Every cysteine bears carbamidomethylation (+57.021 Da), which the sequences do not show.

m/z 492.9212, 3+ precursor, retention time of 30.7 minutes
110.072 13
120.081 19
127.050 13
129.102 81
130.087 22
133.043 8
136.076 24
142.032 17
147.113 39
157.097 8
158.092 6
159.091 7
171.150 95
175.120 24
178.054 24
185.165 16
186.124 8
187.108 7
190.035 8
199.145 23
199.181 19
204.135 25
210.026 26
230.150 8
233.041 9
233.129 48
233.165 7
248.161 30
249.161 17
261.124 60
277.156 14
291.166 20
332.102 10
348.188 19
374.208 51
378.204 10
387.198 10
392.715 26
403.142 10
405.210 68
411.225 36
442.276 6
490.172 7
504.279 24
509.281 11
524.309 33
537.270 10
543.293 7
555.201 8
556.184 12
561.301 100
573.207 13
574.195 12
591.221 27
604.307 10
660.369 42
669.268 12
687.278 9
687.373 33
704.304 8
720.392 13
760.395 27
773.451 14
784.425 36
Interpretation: TSCGNALLVGVGGSGK [0.99]
Mass error: +1.0 ppm
Explained intensity: 40%
Cleavages seen: 10 of 15
Protein: Dynein axonemal heavy chain 8 (DNAH8, Q96JB1)
Location: 2811-2826
Precursor neutral mass: 1475.742 Da
Annotated peaks:
ion	m/z
y1	147.113
y2	204.135
y3	291.166
y4	348.188
y5	405.210
y6	504.279
y7	561.301
y8	660.369
y9	773.451
b6	591.221
b7	704.304
y1-H2O	129.102
y1-NH3	130.087
y2-H2O	186.124
y2-NH3	187.108
y5-H2O	387.198
y7-H2O	543.293
b6-H2O	573.207
b6-NH3	574.195
b7-NH3	687.278
int. CGN	332.102
int. CGNA	403.142
C(cam) immonium	133.043

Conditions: Source species: Homo sapiens. Conditions of this sample: material: ejaculated spermatozoa. Digestion: trypsin. Peptides were fragmented with HCD.